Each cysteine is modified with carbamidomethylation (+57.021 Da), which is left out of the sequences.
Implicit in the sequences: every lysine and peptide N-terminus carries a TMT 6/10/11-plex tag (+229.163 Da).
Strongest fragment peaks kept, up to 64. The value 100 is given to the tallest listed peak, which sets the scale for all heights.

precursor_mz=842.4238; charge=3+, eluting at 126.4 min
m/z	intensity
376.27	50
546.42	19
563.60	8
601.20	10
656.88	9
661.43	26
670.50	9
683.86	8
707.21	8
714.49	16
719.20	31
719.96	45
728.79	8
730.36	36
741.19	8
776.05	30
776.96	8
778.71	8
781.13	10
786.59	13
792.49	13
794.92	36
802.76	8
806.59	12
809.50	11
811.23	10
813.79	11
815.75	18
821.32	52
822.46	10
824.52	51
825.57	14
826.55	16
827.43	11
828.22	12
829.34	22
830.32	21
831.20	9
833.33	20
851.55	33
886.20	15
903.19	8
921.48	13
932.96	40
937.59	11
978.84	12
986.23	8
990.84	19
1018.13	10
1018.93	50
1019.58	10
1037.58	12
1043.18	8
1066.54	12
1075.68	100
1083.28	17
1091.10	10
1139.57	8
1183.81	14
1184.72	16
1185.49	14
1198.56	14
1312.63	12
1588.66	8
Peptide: SCTTLENYNFELYDGLK
Certainty: 99%
Mods: only the fixed ones | Elemental formula: C107[13C]8H175N23[15N]2O36S | Calculated mass: 2524.2561 Da | Precursor error: -2.6 ppm | Bonds covered: 11 of 16 | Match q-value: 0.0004 | Protein match: Neuropilin-2 (NRP2, O60462) | Residues: 901-917 | Species: Homo sapiens | Observed mass: 2524.250 Da
Assignments:
b(16)++: 1075.68
y(5): 824.52
y(1): 376.27
b(15)++: 1018.93
b(13)++: 932.96
b(11)++: 794.92
b(10)++: 730.36
b(12)++: 851.55
y(4): 661.43
y(3): 546.42
b(14)++: 990.84
y(5) isotope: 825.57
b(8): 1198.56
b(5): 792.49
b(6): 921.48
b(9): 1312.63
y(5)-H2O: 806.59
y(7): 1066.54
y(6): 937.59
b(9)++: 656.88
b(11): 1588.66
y(11)++: 802.76

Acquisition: The sample was prepared from Homo sapiens. Peptides were generated by digestion with trypsin. Spectra were acquired by CID fragmentation; the instrument was Orbitrap Fusion Lumos. Fragment tolerance: 0.5 m/z.